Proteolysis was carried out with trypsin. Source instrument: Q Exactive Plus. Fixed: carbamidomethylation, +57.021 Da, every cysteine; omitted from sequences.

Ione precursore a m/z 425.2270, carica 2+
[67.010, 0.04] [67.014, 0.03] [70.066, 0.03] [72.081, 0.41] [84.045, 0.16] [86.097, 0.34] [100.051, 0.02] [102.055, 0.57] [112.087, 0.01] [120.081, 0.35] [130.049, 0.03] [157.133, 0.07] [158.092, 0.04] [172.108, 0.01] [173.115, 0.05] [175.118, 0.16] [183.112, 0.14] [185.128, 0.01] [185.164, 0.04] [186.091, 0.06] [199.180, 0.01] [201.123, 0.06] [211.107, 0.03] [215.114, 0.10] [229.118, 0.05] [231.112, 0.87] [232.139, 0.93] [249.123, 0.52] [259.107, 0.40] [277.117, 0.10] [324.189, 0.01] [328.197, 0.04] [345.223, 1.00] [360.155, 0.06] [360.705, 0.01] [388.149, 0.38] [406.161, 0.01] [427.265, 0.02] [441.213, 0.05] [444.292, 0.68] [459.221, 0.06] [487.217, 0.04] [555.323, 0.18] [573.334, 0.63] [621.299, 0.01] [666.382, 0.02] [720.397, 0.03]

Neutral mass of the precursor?
The value is 848.439 Da, the product of (m/z − 1.00728) and 2.

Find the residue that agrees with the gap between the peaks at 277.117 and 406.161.
The separation is 129.044, consistent with glutamate (E) at residue mass 129.043.

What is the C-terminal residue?
It is arginine (R).

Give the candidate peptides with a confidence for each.
EFEVIGR (confidence 0.99)

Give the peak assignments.
V immonium (72.081), E-H2O immonium (84.045), L/I immonium (86.097), a1+ (102.055), R-NH3 immonium (112.087), F immonium (120.081), y1-NH3+ (158.092), y1+ (175.118), int(EV-CO) (201.123), int(EV-H2O) (211.107), y2-NH3+ (215.114), int(EV) (229.118), y2+ (232.139), a2+ (249.123), b2-H2O+ (259.107), b2+ (277.117), y3-NH3+ (328.197), y3+ (345.223), y6++ (360.705), b3-H2O+ (388.149), b3+ (406.161), y4-NH3+ (427.265), y4+ (444.292), b4-H2O+ (487.217), y5-H2O+ (555.323), y5+ (573.334), y6+ (720.397)

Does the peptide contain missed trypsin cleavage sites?
Zero.